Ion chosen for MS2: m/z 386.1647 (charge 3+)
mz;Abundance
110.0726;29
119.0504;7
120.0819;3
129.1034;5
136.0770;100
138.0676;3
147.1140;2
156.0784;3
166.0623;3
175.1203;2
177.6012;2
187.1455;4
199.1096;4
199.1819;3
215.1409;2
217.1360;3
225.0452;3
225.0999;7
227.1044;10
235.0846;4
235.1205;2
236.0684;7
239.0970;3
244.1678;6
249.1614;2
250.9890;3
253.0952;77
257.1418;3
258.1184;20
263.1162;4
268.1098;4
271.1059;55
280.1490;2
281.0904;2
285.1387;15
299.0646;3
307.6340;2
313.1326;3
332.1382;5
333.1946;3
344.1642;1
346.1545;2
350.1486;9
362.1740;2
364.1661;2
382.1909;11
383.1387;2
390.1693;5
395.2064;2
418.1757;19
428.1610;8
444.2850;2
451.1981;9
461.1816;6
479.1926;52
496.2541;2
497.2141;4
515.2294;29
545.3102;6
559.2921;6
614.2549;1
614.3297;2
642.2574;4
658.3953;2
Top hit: DHPEYPFHD
P(correct): 99%
Next best: none
Mods: none; Molecular formula: C53H65N13O17; Monoisotopic mass: 1155.4621 Da; Error: +8.7 ppm; Intensity explained: 80%; Source protein: Aldo-keto reductase family 1 member D1 (AKR1D1, P51857); Taxon: Homo sapiens
Matched peaks: 136.0770 Y immonium; 253.0952 b2; 271.1059 y2; 479.1926 b4; 515.2294 y4; 110.0726 H immonium; 258.1184 y4^2+; 418.1757 y3; 285.1387 internal FH; 382.1909 internal PFH; 227.1044 internal PE; 451.1981 a4; 350.1486 b3; 225.0999 a2; 461.1816 b4-H2O; 390.1693 internal PEY; 332.1382 b3-H2O; 199.1096 internal PE-CO; 642.2574 b5; 497.2141 y4-H2O; 235.0846 b2-H2O; 257.1418 internal FH-CO; 120.0819 F immonium; 346.1545 internal HPE-H2O; 235.1205 internal HP; 364.1661 internal HPE

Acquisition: Species: Homo sapiens. Fragment ions were generated by HCD.